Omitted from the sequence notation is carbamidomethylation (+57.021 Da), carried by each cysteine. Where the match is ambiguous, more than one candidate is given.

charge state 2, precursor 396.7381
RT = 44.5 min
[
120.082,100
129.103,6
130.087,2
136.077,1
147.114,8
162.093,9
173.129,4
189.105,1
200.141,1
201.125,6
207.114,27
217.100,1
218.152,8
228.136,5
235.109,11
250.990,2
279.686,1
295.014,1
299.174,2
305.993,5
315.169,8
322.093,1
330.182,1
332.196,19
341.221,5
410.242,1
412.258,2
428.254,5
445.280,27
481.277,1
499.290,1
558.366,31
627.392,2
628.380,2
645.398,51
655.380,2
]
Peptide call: FSILNAK
Assignment confidence: 0.65
Other contenders: FSLLNAK (prob. 0.35)
What each peak is (top candidate):
y1 +K	147.114
y2 +A	218.152
y3 +N	332.196
y4 +L	445.280
y5 +I	558.366
y5(2+)	279.686
y6 +S	645.398
b2 +FS	235.109
y1-H2O	129.103
y1-NH3	130.087
y2-H2O	200.141
y2-NH3	201.125
y3-NH3	315.169
y4-NH3	428.254
y6-H2O	627.392
b2-H2O	217.100
b3-H2O	330.182
a2	207.114
int LN	228.136
int LNA	299.174
int ILN	341.221
int ILNA	412.258
F immonium	120.082

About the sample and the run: Sample source (organism): Homo sapiens. Digestion was done with trypsin. MS2 fragmentation method: HCD.